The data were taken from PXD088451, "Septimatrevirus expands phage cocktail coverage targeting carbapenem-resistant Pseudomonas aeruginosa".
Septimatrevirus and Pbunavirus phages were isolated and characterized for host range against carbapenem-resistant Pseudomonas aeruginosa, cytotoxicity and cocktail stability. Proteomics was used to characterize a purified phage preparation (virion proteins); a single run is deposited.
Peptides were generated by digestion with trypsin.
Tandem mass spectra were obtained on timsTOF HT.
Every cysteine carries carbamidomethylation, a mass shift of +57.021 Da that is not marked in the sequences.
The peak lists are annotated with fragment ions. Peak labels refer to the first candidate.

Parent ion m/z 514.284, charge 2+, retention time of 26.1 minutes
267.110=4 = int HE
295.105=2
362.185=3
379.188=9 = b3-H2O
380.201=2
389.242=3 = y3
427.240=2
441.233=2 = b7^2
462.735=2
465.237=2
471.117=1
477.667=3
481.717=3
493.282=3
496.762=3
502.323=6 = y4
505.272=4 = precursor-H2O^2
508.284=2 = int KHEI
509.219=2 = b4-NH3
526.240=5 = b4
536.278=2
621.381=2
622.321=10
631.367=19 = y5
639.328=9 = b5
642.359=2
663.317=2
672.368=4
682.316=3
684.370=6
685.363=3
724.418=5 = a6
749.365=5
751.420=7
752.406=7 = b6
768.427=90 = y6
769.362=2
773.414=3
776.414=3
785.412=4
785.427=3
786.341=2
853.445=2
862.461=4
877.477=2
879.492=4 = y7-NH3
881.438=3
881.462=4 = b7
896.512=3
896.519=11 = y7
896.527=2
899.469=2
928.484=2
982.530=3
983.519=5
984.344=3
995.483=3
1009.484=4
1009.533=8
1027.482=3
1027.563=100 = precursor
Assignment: MKHEILEK
ID confidence: 99%
Modifications: none
Chemical formula: C45H78N12O13S
Theoretical neutral mass: 1026.5532 Da
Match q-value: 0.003
Neutral mass: 1026.553 Da